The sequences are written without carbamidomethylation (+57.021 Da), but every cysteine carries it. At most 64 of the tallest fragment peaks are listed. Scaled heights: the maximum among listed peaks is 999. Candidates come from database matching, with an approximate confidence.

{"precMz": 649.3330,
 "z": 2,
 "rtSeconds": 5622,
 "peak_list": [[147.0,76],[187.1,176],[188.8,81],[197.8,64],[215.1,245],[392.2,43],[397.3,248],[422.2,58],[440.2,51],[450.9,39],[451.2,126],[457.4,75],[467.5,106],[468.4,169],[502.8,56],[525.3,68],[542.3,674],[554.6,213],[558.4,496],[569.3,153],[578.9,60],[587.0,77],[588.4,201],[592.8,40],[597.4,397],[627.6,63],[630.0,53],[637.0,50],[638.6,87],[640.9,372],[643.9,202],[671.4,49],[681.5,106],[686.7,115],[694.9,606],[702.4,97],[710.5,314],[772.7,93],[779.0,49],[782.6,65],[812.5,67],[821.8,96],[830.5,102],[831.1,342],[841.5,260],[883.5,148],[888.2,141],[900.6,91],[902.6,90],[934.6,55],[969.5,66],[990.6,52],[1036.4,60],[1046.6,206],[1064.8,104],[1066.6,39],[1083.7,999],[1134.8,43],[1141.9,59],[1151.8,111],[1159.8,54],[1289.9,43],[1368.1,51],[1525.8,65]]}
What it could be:
1. TINQMIEAYSK (prob. 99%)
Calculated monoisotopic mass: 1296.6384 Da | Precursor mass error: +10.1 ppm | Matched intensity: 46% | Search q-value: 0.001 | Protein: Sulfite reductase, dissimilatory-type, subunit beta (dsrB, A0A975GFU4) | Species: Desulfonema limicola
Labelled peaks: b2 (215.1), y3 (397.3), b4-NH3 (440.2), b4 (457.4), y4 (468.4), y9 2+ (542.3), b5 (588.4), y5 (597.4), y6 (710.5), b7-H2O (812.5), b7 (830.5), y7 (841.5), b8-H2O (883.5), y8 (969.5), b9-H2O (1046.6), b9 (1064.8), y9-NH3 (1066.6), y9 (1083.7), b10 (1151.8)

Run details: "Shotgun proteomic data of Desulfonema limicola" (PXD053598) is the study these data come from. The sample was sourced from Desulfonema limicola str. Jadebusen. Experimental condition: strain: Jadebusen; material: cells; extract: whole-cell urea/thiourea lysate, tryptic in-solution digest (shotgun). The sample was digested using trypsin. Spectra from Bruker Daltonics amaZon series. Expect fragment mass errors of up to 0.5 m/z.